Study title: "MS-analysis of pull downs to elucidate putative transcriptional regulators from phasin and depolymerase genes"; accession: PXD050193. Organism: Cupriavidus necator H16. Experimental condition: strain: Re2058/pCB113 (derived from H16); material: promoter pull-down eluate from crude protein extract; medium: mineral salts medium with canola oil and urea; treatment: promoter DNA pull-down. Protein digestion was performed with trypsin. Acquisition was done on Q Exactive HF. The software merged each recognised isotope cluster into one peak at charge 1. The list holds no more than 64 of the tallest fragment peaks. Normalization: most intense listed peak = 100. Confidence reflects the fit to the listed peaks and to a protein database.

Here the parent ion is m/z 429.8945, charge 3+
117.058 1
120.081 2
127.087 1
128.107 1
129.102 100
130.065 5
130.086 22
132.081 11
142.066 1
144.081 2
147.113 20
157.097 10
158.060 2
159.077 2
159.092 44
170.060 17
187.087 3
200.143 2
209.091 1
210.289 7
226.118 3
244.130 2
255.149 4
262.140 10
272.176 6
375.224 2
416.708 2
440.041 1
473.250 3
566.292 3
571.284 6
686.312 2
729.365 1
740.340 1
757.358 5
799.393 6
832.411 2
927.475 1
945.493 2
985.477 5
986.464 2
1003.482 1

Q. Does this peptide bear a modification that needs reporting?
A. Nope.

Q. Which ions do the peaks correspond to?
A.
129.102	a2
159.092	immonium W
130.086	y1-NH3
147.113	y1
157.097	b2
262.140	y2
571.284	b5
473.250	y8++
566.292	y9++
945.493	y8
832.411	y7
244.130	y2-H2O
375.224	y3
416.708	y7++
927.475	y8-H2O

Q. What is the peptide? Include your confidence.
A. GVWLDRGELDK
ID confidence: 0.99
Other possibilities: none